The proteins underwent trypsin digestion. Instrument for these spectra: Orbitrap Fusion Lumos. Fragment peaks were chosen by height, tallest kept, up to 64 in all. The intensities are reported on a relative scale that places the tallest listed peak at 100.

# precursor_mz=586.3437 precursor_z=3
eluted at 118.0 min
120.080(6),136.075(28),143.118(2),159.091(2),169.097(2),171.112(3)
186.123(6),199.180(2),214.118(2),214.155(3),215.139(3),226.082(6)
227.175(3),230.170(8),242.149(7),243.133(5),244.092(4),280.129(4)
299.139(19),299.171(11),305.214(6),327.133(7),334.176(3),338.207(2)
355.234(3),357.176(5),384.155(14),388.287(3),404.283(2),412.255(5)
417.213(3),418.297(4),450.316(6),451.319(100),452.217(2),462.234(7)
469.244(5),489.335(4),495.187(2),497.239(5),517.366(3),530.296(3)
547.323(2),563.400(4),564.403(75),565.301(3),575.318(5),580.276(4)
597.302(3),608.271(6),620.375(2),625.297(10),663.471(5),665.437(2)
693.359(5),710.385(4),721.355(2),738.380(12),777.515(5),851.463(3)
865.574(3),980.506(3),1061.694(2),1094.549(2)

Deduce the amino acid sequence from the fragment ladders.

With a charge of 3+, the precursor at m/z 586.3437 amounts to 1756.009 Da as a neutral molecule.

The y series goes from the C-terminus, and its starting value is water plus a proton (19.018):
y1 451.319: +432.301 = K(+304.21)
y2 564.403: +113.084 = L/I
y3 663.471: +99.068 = V
y4 777.515: +114.044 = N
MH+ - last y ion: 979.50 = a gap, left open

With a proton (1.007) as the starting point, the b ladder from the N-terminus reads:
b2 327.133: +326.126 = a gap consistent with Y + Y
b3 384.155: +57.022 = G
b4 497.239: +113.084 = L/I
b5 625.297: +128.058 = Q
b6 738.380: +113.083 = L/I
b7 851.463: +113.083 = L/I
b8 980.506: +129.043 = E
b9 1094.549: +114.043 = N
The whole peptide (MH+ - H2O) lies 644.46 above the last b ion, matching a gap, left open

Reading, N- to C-terminus: [gap 326.126]GLQLLENVLK(+304.21) (unresolved stretches are given as masses). L stands for leucine or isoleucine, which have the same mass.

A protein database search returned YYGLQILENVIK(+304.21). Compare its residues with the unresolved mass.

YY accounts for the 326.126 gap (calc. 326.127).
Total: 1756.010 Da calculated, 1756.009 Da from the precursor.

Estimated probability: 99%
Labelled peaks:
y1	451.319
y2	564.403
immonium Y	136.075
a2	299.139
b3	384.155
b6	738.380
internal GLQ	299.171
b5	625.297
b2	327.133
internal YGLQ	462.234
internal LQ	242.149
intact tag	305.214
internal NV-CO	186.123
b5-NH3	608.271
internal EN-H2O	226.082
internal LE	243.133
y3	663.471
internal GLQI	412.255
b4	497.239
a4	469.244
y4	777.515
internal LEN	357.176
a6	710.385
internal EN	244.092
b7	851.463
internal LQ-CO	214.155
internal YGL	334.176
internal LQI	355.234
internal GL	171.112
a5	597.302
internal LE-CO	215.139
internal IL	227.175
b8	980.506
internal GL-CO	143.118
internal IL-CO	199.180
b6-NH3	721.355
internal NV	214.118
b9	1094.549